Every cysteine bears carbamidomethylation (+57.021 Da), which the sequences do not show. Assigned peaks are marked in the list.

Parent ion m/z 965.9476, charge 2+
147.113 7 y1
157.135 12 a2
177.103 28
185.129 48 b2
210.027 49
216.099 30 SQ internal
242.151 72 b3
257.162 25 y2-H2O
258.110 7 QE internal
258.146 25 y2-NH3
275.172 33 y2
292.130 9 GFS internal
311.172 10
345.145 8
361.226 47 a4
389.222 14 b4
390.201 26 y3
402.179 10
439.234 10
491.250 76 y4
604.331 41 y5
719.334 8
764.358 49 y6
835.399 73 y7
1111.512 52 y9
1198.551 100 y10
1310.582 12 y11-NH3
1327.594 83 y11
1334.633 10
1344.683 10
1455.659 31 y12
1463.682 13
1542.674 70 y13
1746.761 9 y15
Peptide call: LAGFSQESFEACLTDQK (prob. 99%)
PTMs: only the fixed ones; Formula: C83H127N21O30S; Monoisotopic mass: 1929.8778 Da; Explained intensity: 86%; Bond coverage: 14 of 16; Precursor neutral mass: 1929.881 Da; Stretches of unproven order: L1-A2, F9-E10

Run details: Proteins were cut into peptides with trypsin. Instrument: Q Exactive.